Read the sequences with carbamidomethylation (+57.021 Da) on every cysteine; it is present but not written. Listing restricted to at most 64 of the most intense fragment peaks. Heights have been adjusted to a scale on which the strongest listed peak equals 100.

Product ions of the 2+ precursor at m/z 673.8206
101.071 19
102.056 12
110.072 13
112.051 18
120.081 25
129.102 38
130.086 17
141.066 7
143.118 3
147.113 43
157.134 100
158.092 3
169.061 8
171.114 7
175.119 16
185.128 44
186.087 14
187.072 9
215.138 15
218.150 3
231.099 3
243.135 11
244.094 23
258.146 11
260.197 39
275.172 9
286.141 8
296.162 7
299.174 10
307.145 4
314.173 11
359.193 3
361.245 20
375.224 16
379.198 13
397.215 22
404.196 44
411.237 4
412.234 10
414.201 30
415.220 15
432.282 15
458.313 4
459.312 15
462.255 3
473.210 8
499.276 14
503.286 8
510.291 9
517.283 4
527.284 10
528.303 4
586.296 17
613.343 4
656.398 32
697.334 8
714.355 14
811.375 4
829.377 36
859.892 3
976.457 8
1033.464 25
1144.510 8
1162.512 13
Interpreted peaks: 147.113 -> y1 +K; 275.172 -> y2 +Q; 412.234 -> y3 +H; 586.296 -> y5 +SS; 714.355 -> y6 +Q; 829.377 -> y7 +N[Deamidated]; 976.457 -> y8 +F; 1033.464 -> y9 +G; 1162.512 -> y10 +E; 185.128 -> b2 +AI; 314.173 -> b3 +E; 129.102 -> y1-H2O; 130.086 -> y1-NH3; 258.146 -> y2-NH3; 697.334 -> y6-NH3; 811.375 -> y7-H2O; 1144.510 -> y10-H2O; 296.162 -> b3-H2O; 157.134 -> a2; 169.061 -> EG-H2O internal; 187.072 -> EG internal; 215.138 -> IE-CO internal; 243.135 -> IE internal; 244.094 -> N[Deamidated]Q internal; 101.071 -> Imm-Q; 102.056 -> Imm-E; 110.072 -> Imm-H; 120.081 -> Imm-F
Ranked matches: {"AIEGFN[Deamidated]QSSHQK": "confident"}
Modifications: deamidation on N6; Elemental formula: C57H87N17O21; Calculated monoisotopic mass: 1345.6262 Da; Error: +0.3 ppm; Explained intensity: 56%; Bond coverage: 9 of 11; Protein match: UDP-N-acetylhexosamine pyrophosphorylase (UAP1, Q16222); Location: 52-63; Neutral mass: 1345.627 Da

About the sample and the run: The sample was taken from Homo sapiens. Sample conditions: material: cell line; strain: HEYA8. Cleaved with trypsin. Peptides were fragmented with HCD.